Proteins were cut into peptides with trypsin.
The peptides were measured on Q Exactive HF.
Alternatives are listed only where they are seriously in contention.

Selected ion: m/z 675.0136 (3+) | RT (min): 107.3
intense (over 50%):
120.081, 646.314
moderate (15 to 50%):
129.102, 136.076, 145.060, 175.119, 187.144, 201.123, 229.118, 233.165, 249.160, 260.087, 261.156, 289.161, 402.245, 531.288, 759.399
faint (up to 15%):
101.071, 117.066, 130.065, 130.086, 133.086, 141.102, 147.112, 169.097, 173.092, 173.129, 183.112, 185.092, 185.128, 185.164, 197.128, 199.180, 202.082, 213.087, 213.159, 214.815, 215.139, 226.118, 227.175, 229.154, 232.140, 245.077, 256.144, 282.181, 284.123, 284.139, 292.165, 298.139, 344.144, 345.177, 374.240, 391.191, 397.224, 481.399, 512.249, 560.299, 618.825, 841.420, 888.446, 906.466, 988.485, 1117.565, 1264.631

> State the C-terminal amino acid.
Arginine, R.

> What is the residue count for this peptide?
The peptide has 17 residues.

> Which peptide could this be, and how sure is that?
IYKPWLDSNFIDELGGR, 0.99

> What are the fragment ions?
120.081 imm F | 136.076 imm Y | 175.119 y1 | 201.123 int(LD-CO) | 202.082 int(SN) | 229.118 int(LD) | 232.140 y2 | 245.077 int(DE) | 249.160 a2 | 256.144 int(PW-CO) | 284.139 int(PW) | 289.161 y3 | 292.165 int(YK) | 397.224 int(PWL) | 402.245 y4 | 512.249 int(PWLD) | 531.288 y5 | 646.314 y6 | 759.399 y7 | 906.466 y8 | 1117.565 b9 | 1264.631 b10

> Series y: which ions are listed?
y1, y2, y3, y4, y5, y6, y7 and y8.

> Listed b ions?
b9 and b10.

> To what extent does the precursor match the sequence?
The expected m/z is 675.0143, making the error -1.0 ppm.

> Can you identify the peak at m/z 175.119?
The annotation at m/z 175.119 is y1, which stands for the last residue (R), charge 1+.